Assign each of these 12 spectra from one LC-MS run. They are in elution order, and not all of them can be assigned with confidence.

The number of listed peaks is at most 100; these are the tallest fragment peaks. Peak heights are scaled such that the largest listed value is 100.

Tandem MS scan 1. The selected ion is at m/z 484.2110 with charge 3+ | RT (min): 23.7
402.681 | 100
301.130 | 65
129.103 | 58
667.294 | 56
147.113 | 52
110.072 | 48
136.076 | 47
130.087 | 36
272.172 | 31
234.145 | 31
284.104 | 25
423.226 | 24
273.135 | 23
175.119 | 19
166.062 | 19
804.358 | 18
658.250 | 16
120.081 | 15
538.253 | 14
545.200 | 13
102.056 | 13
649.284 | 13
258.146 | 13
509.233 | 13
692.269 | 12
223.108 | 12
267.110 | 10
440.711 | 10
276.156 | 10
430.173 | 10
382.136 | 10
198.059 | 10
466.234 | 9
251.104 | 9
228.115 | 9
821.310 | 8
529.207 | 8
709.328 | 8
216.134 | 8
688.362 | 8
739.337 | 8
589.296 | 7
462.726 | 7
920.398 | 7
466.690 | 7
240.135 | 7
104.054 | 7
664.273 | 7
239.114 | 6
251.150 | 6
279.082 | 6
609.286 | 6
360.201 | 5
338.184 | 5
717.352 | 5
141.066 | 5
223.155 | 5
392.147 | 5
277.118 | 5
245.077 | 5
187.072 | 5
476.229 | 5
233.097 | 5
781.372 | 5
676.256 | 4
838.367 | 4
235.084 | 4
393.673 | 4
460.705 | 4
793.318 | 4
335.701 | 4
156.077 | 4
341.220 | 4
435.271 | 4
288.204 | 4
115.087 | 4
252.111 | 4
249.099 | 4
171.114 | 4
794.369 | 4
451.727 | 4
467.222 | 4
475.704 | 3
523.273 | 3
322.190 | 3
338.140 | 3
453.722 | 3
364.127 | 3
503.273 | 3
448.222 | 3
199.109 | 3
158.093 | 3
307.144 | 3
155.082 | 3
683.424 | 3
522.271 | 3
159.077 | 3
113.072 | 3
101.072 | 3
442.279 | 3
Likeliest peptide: no reliable match

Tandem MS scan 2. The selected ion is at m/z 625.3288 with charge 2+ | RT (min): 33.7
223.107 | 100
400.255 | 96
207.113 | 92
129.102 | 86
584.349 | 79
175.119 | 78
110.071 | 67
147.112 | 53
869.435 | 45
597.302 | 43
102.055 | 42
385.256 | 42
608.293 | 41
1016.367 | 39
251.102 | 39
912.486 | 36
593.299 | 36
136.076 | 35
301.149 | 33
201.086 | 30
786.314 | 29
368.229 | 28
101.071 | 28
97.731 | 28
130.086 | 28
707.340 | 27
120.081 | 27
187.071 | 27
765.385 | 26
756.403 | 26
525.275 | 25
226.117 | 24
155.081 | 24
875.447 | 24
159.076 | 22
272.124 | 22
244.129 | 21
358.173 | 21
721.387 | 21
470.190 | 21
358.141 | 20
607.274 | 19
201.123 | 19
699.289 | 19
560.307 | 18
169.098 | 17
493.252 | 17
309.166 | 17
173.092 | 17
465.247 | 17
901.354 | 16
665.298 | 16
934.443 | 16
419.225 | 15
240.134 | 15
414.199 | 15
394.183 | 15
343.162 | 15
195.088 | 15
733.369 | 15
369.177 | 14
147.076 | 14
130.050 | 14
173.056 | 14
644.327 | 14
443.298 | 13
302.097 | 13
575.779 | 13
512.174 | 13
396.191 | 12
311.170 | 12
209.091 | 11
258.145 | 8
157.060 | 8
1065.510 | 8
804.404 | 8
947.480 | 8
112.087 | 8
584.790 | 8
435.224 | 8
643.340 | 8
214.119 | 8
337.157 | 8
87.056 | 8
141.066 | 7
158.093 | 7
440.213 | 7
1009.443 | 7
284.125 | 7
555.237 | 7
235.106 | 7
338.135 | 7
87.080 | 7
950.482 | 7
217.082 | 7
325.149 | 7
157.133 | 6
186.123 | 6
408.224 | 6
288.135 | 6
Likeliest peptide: AGAHGVGDPAAAVR via the M+1 peak, 80%
Matched peaks:
* 101.07 = a2
* 110.07 = immonium H
* 112.09 = immonium R-NH3
* 158.09 = y1-NH3
* 175.12 = y1
* 309.17 = a4
* 337.16 = b4
* 394.18 = b5
* 493.25 = b6
* 525.28 = y11^2
* 584.35 = y6
* 665.30 = b8
* 756.40 = y8
* 912.49 = y10

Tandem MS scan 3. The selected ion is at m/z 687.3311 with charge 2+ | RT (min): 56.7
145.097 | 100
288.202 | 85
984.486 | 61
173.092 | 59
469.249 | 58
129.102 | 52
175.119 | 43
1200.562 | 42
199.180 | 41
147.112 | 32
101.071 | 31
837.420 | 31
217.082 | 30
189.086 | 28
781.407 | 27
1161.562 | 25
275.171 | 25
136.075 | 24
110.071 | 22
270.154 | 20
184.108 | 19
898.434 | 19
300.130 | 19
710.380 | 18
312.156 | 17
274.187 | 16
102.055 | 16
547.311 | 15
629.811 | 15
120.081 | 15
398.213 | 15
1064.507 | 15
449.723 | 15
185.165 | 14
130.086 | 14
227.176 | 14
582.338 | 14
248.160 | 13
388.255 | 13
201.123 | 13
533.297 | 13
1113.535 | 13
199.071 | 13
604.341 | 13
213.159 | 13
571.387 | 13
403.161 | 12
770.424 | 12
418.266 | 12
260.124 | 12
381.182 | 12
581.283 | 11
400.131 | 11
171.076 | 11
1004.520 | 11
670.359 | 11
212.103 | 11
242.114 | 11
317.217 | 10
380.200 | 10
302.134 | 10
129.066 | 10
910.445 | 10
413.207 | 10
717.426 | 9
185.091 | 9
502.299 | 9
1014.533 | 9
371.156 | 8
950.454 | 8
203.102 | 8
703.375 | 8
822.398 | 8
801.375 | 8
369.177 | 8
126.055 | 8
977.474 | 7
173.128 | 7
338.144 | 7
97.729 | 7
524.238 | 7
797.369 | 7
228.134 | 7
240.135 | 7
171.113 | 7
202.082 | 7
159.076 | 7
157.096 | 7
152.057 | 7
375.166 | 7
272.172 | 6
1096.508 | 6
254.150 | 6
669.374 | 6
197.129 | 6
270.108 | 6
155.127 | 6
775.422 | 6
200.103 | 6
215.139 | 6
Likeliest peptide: NPPSSDELDGITK via the M+1 peak, 90%
Matched peaks:
* 102.06 = immonium E
* 129.10 = y1-H2O
* 130.09 = y1-NH3
* 147.11 = y1
* 184.11 = a2
* 212.10 = b2
* 248.16 = y2
* 418.27 = y4
* 524.24 = y10-NH3^2
* 533.30 = y5
* 581.28 = y11^2
* 629.81 = y12^2
* 775.42 = y7
* 977.47 = y9
* 1064.51 = y10
* 1161.56 = y11

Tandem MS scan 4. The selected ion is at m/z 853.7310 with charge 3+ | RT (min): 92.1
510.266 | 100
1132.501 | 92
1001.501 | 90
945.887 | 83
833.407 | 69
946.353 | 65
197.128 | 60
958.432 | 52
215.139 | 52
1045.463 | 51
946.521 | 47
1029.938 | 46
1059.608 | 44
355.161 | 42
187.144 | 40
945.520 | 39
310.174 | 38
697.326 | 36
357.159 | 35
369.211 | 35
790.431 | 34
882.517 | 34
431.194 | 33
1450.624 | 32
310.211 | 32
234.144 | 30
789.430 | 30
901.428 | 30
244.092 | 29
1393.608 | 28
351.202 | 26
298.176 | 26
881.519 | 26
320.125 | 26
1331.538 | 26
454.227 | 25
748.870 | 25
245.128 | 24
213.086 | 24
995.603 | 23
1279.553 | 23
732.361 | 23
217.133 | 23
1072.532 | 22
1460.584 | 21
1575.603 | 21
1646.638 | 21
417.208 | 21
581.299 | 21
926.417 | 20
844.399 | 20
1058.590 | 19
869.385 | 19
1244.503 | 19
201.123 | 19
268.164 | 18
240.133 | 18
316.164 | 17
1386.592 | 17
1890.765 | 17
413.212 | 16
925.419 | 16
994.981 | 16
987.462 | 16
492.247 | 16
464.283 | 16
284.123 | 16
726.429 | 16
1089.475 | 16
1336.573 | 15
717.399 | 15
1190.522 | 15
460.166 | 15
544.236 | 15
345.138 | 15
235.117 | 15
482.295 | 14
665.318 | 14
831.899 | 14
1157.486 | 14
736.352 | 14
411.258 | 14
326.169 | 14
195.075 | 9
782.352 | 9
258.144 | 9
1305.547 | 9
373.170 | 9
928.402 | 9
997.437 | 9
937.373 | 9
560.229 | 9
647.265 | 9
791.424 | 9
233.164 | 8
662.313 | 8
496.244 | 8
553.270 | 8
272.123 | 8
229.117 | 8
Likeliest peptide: LTLTAPAPFADESSC[Carbamidomethyl]QC[Carbamidomethyl]QAPHEK via the M+1 peak, 99%
Matched peaks:
* 187.14 = a2
* 197.13 = b2-H2O
* 215.14 = b2
* 240.13 = APA internal
* 258.14 = y2-H2O
* 310.21 = b3-H2O
* 316.16 = APF internal
* 411.26 = b4-H2O
* 413.21 = y3
* 431.19 = PFAD internal
* 482.30 = b5-H2O
* 492.25 = y4-H2O
* 510.27 = y4
* 560.23 = PFADE internal
* 581.30 = y5
* 647.27 = PFADES internal
* 869.39 = y7
* 937.37 = y16-NH3^2
* 945.89 = y16^2
* 997.44 = y8
* 1029.94 = y18^2
* 1157.49 = y9
* 1244.50 = y10
* 1331.54 = y11
* 1460.58 = y12
* 1575.60 = y13
* 1646.64 = y14
* 1890.77 = y16

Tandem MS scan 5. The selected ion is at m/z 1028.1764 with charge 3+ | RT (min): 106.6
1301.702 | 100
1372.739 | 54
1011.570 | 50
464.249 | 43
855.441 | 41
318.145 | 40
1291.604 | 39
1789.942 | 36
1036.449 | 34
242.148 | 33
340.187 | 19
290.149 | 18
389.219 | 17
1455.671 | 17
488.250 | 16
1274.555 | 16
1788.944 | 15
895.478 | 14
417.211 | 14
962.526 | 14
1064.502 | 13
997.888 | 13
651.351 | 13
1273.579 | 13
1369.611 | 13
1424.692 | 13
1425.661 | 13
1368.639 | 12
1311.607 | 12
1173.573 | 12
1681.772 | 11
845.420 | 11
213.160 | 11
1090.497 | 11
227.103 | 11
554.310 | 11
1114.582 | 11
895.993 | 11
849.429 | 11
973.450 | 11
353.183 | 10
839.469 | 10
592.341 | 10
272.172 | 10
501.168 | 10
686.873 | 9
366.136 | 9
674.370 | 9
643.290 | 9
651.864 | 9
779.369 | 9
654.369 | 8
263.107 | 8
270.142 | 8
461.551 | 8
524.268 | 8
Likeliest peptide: IQAGN[Deamidated]M[Oxidation]LGTAC[Carbamidomethyl]GTPGYVAPELLEQKPYGK via the M+2 peak, 80% or IQAGNM[Oxidation]LGTAC[Carbamidomethyl]GTPGYVAPELLEQKPYGK via the M+3 peak, 10%
The extra dalton could be deamidation or an isotope peak.
Matched peaks (first sequence):
* 242.15 = b2
* 318.15 = M[Oxidation]LG internal
* 340.19 = PEL internal
* 353.18 = b4-NH3
* 389.22 = KPY internal
* 417.21 = PGYV internal
* 464.25 = y4
* 488.25 = PGYVA internal
* 592.34 = y5
* 651.35 = y11^2
* 686.87 = y12^2
* 962.53 = y8
* 1301.70 = y11
* 1372.74 = y12
* 1788.94 = y16
* 1789.94 = y16 iso1

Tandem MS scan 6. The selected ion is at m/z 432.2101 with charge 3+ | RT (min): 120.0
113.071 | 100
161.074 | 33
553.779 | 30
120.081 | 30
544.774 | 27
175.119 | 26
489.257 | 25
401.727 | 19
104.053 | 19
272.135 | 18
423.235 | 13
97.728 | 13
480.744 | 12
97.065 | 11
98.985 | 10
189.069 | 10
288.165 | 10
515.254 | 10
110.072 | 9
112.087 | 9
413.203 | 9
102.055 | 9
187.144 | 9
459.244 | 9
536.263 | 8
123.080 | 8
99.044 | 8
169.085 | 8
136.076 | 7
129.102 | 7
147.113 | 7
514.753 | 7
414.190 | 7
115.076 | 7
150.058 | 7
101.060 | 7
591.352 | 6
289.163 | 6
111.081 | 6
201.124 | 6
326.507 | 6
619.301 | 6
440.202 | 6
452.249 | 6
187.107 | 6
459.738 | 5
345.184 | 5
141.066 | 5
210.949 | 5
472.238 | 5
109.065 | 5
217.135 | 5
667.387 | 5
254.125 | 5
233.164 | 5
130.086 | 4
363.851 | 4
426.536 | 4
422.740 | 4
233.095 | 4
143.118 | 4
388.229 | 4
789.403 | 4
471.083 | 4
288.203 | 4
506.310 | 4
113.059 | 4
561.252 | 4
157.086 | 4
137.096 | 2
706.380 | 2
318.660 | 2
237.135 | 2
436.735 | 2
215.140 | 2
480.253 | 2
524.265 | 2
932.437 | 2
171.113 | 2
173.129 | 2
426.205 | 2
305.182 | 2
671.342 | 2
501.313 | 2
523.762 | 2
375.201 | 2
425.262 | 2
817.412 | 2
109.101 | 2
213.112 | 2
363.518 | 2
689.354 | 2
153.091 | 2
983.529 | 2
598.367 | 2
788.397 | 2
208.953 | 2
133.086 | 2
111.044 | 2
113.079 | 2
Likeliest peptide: GMEDLIPLVNR, carrying a calcium ion in place of two protons (+37.947 Da) at an undetermined site, 90%
Matched peaks:
* 102.06 = immonium E
* 104.05 = immonium M
* 112.09 = immonium R-NH3
* 161.07 = a2
* 175.12 = y1
* 189.07 = b2
* 272.14 = y2-NH3
* 289.16 = y2
* 326.51 = y8^3
* 388.23 = y3
* 413.20 = y10^3
* 426.21 = precursor-H2O^3
* 426.54 = precursor-NH3^3
* 471.08 = b4
* 480.25 = y8-H2O^2
* 480.74 = y8-NH3^2
* 489.26 = y8^2
* 501.31 = y4
* 544.77 = y9-H2O^2
* 553.78 = y9^2
* 598.37 = y5
* 619.30 = y10^2

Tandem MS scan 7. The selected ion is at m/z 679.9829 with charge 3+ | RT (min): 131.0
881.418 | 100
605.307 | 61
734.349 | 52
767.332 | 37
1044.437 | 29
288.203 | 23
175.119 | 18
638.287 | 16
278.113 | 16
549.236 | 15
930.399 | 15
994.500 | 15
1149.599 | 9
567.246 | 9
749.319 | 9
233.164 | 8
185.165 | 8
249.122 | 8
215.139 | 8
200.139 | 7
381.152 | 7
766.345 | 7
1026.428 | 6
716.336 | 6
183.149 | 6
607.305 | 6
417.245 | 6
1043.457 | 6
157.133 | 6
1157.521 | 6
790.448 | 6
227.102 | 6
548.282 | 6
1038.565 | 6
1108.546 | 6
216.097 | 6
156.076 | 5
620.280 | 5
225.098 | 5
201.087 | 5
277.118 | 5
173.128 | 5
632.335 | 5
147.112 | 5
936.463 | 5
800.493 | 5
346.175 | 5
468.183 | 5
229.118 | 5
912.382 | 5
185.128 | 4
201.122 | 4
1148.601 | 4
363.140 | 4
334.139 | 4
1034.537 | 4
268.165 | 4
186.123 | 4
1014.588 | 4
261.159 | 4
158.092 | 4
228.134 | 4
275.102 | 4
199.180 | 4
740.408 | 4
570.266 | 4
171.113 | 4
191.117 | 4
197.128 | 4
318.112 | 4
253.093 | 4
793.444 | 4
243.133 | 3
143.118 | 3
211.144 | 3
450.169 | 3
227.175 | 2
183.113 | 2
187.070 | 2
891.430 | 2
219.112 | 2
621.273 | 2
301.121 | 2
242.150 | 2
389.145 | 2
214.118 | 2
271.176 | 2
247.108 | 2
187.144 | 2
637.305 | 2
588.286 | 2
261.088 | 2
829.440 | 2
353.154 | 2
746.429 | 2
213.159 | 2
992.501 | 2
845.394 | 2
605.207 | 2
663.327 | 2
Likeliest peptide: N[Deamidated]HQSVAEYNIFEGMELR, 98%
Matched peaks:
* 143.12 = VA-CO internal
* 158.09 = y1-NH3
* 171.11 = VA internal
* 175.12 = y1
* 187.07 = EG internal
* 200.14 = NI-CO internal
* 201.09 = AE internal
* 215.14 = EL-CO internal
* 216.10 = QS internal
* 225.10 = a2
* 228.13 = NI internal
* 233.16 = IF-CO internal
* 243.13 = EL internal
* 249.12 = FE-CO internal
* 253.09 = b2
* 261.09 = ME internal
* 261.16 = IF internal
* 271.18 = y2-NH3
* 277.12 = FE internal
* 278.11 = YN internal
* 288.20 = y2
* 318.11 = EGM internal
* 334.14 = FEG internal
* 353.15 = a3
* 363.14 = b3-H2O
* 381.15 = b3
* 417.25 = y3
* 450.17 = b4-H2O
* 468.18 = b4
* 548.28 = y4
* 549.24 = b5-H2O
* 567.25 = b5
* 588.29 = y5-NH3
* 605.31 = y5
* 620.28 = b6-H2O
* 638.29 = b6
* 716.34 = y6-H2O
* 734.35 = y6
* 749.32 = b7-H2O
* 767.33 = b7
* 881.42 = y7
* 912.38 = b8-H2O
* 930.40 = b8
* 994.50 = y8
* 1026.43 = b9-H2O
* 1044.44 = b9
* 1108.55 = y9
* 1157.52 = b10

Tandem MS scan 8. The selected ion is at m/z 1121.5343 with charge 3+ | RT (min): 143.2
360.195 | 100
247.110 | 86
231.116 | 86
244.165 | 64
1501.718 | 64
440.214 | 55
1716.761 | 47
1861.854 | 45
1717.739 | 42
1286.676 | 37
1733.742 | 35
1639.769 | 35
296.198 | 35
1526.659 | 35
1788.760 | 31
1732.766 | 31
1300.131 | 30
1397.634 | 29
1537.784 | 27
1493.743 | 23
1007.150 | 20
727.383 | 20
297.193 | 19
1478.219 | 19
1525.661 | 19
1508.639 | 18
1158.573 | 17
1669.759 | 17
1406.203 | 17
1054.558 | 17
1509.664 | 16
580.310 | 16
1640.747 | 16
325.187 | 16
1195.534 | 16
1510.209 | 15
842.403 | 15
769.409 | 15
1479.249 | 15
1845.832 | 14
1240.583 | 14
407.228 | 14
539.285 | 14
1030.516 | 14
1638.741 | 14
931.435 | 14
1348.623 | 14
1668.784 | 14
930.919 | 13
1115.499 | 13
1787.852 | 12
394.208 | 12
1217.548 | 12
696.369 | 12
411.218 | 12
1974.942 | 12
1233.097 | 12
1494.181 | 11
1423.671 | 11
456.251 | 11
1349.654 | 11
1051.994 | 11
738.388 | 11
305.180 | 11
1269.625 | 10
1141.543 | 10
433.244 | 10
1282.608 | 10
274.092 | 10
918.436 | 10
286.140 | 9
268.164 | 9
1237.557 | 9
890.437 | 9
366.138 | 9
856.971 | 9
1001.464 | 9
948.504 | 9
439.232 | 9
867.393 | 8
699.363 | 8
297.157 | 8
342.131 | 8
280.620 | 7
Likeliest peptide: MVIPGGIDVNTYLQKPSQ[Deamidated]GM[Oxidation]TSADDFFQGTK, 45% or M[Oxidation]VIPGGIDVNTYLQKPSQ[Deamidated]GMTSADDFFQGTK, 15% or MVIPGGIDVNTYLQ[Deamidated]KPSQGM[Oxidation]TSADDFFQGTK, 10%
Positional isomers that this scan does not fully resolve.
Matched peaks (first sequence):
* 231.12 = b2
* 268.16 = IPG internal
* 286.14 = GID internal
* 305.18 = y3
* 325.19 = IPGG internal
* 433.24 = y4
* 440.21 = PGGID internal
* 539.29 = PGGIDV internal
* 580.31 = y5
* 727.38 = y6
* 842.40 = y7
* 931.44 = y17^2
* 1051.99 = y19^2
* 1115.50 = y10
* 1478.22 = y28-CH4SO^2
* 1501.72 = y28-NH3^2
* 1510.21 = y28^2
* 1733.74 = y16
* 1861.85 = y17

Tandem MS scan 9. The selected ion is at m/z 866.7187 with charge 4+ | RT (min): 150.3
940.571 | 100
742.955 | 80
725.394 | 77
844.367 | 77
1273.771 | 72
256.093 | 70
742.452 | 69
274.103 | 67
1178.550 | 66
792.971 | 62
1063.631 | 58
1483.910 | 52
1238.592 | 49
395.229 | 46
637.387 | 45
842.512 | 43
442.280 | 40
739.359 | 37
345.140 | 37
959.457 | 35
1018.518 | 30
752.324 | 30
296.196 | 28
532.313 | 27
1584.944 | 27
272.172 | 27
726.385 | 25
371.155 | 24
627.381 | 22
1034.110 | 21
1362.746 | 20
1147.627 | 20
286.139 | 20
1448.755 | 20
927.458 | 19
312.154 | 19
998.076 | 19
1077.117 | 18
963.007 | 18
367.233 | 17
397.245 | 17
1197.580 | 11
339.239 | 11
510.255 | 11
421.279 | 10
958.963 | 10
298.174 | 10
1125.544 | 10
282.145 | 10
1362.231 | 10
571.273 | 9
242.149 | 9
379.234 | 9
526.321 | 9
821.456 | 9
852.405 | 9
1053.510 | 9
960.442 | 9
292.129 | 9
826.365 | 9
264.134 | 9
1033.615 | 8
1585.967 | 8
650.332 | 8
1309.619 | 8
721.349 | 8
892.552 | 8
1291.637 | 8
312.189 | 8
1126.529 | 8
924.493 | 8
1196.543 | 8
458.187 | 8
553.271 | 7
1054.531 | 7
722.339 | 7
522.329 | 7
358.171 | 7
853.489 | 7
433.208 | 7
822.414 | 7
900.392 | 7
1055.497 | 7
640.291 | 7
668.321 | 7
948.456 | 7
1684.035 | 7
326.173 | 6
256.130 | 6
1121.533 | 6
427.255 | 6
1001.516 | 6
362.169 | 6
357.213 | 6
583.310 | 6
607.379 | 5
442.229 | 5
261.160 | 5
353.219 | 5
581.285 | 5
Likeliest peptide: DSAAPSPIPASDSLSADPVVTPLPLPLKPGEPGLR via the M+2 peak, 90%
Matched peaks:
* 256.09 = b3-H2O
* 256.13 = APS internal
* 264.13 = PSP-H2O internal
* 274.10 = b3
* 282.15 = PSP internal
* 296.20 = PVV internal
* 298.17 = SPI internal
* 312.15 = DPV internal
* 312.19 = TPL internal
* 339.24 = PLK internal
* 345.14 = b4
* 371.16 = PASD internal
* 379.23 = PIPA internal
* 395.23 = PSPI internal
* 397.25 = PVVT internal
* 421.28 = PLPL internal
* 427.26 = y8^2
* 442.28 = y4
* 458.19 = PASDS internal
* 532.31 = y10^2
* 571.27 = PASDSL internal
* 607.38 = PVVTPL internal
* 627.38 = y18^3
* 637.39 = y12^2
* 721.35 = b8-H2O
* 725.39 = y7
* 739.36 = b8
* 742.45 = y14^2
* 742.96 = y14^2 iso1
* 792.97 = y15^2
* 842.51 = y16^2
* 853.49 = y8
* 940.57 = y18^2
* 998.08 = y19^2
* 1033.62 = y20^2
* 1034.11 = y20^2 iso1
* 1063.63 = y10
* 1077.12 = y21^2
* 1178.55 = b13-H2O
* 1196.54 = b13
* 1273.77 = y12
* 1291.64 = b14-H2O
* 1309.62 = b14
* 1362.23 = y27^2
* 1483.91 = y14
* 1584.94 = y15
* 1684.04 = y16

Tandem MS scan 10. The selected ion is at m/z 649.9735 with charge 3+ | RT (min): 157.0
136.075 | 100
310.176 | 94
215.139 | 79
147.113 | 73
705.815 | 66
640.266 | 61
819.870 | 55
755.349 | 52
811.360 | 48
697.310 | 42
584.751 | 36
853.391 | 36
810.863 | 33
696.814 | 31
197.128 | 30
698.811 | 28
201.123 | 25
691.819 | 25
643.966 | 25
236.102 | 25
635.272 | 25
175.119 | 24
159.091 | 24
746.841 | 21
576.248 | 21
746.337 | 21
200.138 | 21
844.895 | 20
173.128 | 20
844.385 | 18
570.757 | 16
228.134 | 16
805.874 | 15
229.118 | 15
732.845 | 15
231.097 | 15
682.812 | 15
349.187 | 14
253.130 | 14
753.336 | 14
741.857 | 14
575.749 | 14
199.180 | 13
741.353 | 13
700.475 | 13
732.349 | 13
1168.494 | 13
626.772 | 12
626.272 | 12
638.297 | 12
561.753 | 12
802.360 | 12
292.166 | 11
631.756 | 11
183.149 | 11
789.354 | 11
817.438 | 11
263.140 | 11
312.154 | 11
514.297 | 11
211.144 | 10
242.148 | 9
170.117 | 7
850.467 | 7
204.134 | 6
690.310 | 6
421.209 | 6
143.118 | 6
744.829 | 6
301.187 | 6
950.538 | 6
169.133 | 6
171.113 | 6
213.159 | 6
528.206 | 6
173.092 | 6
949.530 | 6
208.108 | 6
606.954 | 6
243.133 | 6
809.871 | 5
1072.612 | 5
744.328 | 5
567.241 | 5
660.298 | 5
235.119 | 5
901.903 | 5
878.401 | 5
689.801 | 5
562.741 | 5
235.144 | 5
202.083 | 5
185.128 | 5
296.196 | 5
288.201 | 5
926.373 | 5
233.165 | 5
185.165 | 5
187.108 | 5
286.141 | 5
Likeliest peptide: EISLWFQPEELVEYK + a calcium ion in place of two protons (+37.947 Da) (site open), 90%
Matched peaks:
* 136.08 = immonium Y
* 147.11 = y1
* 159.09 = immonium W
* 215.14 = a2
* 243.13 = b2
* 292.17 = y2-H2O
* 310.18 = y2
* 312.15 = b3-H2O
* 421.21 = y3-H2O
* 606.95 = y14^3
* 643.97 = precursor-H2O^3
* 660.30 = y10^2
* 744.33 = y11-H2O^2
* 744.83 = y11-H2O^2 iso1
* 753.34 = y11^2
* 809.87 = y12^2
* 844.39 = y13-H2O^2
* 853.39 = y13^2
* 1168.49 = b9

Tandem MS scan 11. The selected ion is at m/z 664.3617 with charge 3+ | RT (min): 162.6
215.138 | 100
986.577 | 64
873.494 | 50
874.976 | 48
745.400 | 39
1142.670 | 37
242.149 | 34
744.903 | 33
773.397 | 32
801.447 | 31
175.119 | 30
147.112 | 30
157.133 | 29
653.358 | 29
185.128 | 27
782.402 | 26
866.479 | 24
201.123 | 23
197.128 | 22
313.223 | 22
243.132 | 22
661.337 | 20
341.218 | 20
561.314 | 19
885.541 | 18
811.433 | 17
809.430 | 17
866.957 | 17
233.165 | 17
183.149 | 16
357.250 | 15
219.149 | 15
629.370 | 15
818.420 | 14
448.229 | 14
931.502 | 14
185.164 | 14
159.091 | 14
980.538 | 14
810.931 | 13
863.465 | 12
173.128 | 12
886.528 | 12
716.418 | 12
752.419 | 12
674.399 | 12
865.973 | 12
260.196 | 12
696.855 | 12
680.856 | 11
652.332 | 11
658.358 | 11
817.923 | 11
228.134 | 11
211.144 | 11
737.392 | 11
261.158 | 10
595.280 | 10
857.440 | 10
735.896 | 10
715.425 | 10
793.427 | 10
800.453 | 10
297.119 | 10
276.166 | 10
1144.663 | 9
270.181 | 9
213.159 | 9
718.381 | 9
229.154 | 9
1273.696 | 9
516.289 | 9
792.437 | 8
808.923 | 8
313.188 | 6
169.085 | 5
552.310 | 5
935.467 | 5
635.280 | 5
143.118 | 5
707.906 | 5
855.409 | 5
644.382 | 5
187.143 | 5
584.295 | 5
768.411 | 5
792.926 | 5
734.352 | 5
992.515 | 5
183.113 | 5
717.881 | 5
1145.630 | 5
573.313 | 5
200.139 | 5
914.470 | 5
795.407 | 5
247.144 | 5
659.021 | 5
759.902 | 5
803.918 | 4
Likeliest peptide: unassigned

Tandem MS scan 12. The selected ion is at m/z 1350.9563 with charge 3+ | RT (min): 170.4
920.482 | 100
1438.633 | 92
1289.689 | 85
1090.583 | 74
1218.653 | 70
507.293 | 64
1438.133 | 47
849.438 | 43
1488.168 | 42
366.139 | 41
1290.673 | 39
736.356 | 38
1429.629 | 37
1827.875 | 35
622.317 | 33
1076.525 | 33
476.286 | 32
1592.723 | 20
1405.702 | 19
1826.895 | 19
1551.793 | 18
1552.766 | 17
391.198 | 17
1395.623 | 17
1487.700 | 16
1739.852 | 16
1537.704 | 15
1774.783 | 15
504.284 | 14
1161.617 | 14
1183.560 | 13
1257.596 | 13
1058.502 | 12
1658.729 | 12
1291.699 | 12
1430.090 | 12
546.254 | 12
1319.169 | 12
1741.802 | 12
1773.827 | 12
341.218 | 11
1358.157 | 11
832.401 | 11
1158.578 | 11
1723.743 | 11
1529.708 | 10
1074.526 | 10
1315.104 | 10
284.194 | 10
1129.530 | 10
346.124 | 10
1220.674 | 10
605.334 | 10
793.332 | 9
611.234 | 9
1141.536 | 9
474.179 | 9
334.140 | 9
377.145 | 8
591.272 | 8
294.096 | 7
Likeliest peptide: GILGYTEDQVVSC[Carbamidomethyl]DFNSNSHSSTFDAGAGIALNDNFVK via the M+1 peak, 75%
Matched peaks:
* 284.19 = b3
* 334.14 = FDA internal
* 341.22 = b4
* 346.12 = TED internal
* 377.15 = DFN internal
* 474.18 = TEDQ internal
* 476.29 = a5
* 504.28 = b5
* 507.29 = y4
* 605.33 = b6
* 622.32 = y5
* 736.36 = y6
* 849.44 = y7
* 920.48 = y8
* 1058.50 = b10-H2O
* 1076.53 = b10
* 1090.58 = y10
* 1158.58 = b11-NH3
* 1161.62 = y11
* 1183.56 = y23^2
* 1218.65 = y12
* 1289.69 = y13
* 1429.63 = y27-NH3^2
* 1438.13 = y27^2
* 1438.63 = y27^2 iso1
* 1537.70 = b14
* 1551.79 = y15
* 1592.72 = b31-NH3^2
* 1658.73 = y31^2
* 1739.85 = y17
* 1826.90 = y18

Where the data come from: Organism(s): Mus musculus. Conditions of this sample: material: whole brain; genotype: wild type (Grb2 fl/fl control). Digestion was done with trypsin. Mass spectrometer: Q Exactive Plus. Fragmentation method: HCD.